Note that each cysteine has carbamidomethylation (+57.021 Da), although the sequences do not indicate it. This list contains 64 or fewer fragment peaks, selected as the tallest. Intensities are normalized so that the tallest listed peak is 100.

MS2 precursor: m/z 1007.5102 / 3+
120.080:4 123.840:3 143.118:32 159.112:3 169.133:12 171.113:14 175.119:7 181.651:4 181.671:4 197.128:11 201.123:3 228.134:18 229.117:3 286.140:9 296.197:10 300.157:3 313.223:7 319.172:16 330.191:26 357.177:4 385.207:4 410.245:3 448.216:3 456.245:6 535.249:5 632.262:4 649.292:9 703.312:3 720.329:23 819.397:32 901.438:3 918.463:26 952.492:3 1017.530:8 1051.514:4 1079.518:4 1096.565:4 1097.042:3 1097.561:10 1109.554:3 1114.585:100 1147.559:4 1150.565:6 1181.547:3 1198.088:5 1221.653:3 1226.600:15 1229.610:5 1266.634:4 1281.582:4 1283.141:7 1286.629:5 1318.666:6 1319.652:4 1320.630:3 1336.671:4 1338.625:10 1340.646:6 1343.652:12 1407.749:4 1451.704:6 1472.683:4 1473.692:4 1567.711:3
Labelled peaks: nothing assigned
Suggested sequence: no confident match
Observed mass: 3019.509 Da

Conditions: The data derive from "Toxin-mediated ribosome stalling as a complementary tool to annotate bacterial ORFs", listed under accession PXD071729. Sample species: Mycobacterium tuberculosis H37Rv. Enzyme used for proteolysis: trypsin. Instrument used: Orbitrap Eclipse.